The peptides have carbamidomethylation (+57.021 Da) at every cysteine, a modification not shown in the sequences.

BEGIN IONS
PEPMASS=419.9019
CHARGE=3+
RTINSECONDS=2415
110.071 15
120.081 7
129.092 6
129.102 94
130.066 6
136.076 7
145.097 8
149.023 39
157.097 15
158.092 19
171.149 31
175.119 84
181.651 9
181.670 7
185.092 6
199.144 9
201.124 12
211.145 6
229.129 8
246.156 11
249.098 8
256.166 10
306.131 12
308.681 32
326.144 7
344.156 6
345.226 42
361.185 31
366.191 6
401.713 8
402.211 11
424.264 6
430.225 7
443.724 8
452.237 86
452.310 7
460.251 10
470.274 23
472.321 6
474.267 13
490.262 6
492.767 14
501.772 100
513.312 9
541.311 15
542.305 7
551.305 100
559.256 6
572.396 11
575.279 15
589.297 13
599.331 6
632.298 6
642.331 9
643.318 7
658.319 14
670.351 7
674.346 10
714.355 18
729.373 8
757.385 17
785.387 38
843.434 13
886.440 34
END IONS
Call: GVVVTADRDVAR - very high
Modifications: none
Precursor error: +0.1 ppm
Explained intensity: 66%
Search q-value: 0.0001
Source protein: Phosphoribosylamine--glycine ligase (purD, P9WHM9)
Location: 157-168
Taxon: Mycobacterium tuberculosis
Order taken from the database: G1-V2
Interpreted peaks: a(2) = 129.10 | b(2) = 157.10 | y(1)-NH3 = 158.09 | internal VV-CO = 171.15 | y(1) = 175.12 | internal VV = 199.14 | internal VT = 201.12 | y(2)-NH3 = 229.13 | y(2) = 246.16 | b(3) = 256.17 | y(5)(2+) = 308.68 | y(3) = 345.23 | y(6)(2+) = 366.19 | y(7)(2+) = 401.71 | y(8)-NH3(2+) = 443.72 | y(8)(2+) = 452.24 | y(4) = 460.25 | y(9)-H2O(2+) = 492.77 | y(9)(2+) = 501.77 | y(10)-H2O(2+) = 542.31 | y(10)(2+) = 551.31 | y(5)-NH3 = 599.33 | y(6)-NH3 = 714.36 | y(7)-NH3 = 785.39 | y(8)-NH3 = 886.44

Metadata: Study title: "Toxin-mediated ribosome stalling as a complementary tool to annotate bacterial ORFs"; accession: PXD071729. The analysed material came from Mycobacterium tuberculosis H37Rv. Enzyme used for proteolysis: trypsin. MS instrument: Orbitrap Eclipse.